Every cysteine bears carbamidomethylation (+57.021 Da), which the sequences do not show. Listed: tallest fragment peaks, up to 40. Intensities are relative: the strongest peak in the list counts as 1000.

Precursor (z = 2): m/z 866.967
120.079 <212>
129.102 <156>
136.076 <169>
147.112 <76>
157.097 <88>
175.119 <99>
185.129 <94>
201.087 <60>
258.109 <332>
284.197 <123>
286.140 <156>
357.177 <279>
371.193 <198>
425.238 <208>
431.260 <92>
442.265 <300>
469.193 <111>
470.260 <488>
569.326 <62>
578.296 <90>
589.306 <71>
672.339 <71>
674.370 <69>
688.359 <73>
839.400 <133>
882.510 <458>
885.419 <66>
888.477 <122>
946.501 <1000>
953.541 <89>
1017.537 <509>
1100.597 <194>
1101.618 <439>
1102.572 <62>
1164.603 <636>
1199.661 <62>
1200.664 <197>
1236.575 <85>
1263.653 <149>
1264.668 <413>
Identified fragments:
imm(F) 120.08
a2 129.10
y1 147.11
b2 157.10
int. AL 185.13
int. EA 201.09
int. GEA 258.11
int. ALV 284.20
b3 286.14
b4 357.18
int. GEAL 371.19
y4 431.26
a5 442.27
b5 470.26
b6 569.33
y5 578.30
y9 946.50
y10-64 953.54
y10 1017.54
y11 1164.60
Proposed peptide: VGEALVFAPSAIM(ox)GVQK, probability 99%
PTMs: oxidation on M13
Monoisotopic mass: 1731.9229 Da
Intensity explained: 61%
Residues whose order the peaks leave open: V1-G2, P9-I12, G14-Q16

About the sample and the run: organism=Sordaria macrospora. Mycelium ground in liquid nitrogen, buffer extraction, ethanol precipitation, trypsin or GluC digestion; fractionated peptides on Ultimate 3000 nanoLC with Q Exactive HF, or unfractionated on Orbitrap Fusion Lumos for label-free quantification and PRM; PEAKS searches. The sample: strain: R19027 (wild type); genotype: wild type; genome: PRJNA391581; material: mycelium; time: 7 days; medium: BMM liquid medium; method: trypsin digestion, pH 8. The peptides come from proteins digested with trypsin.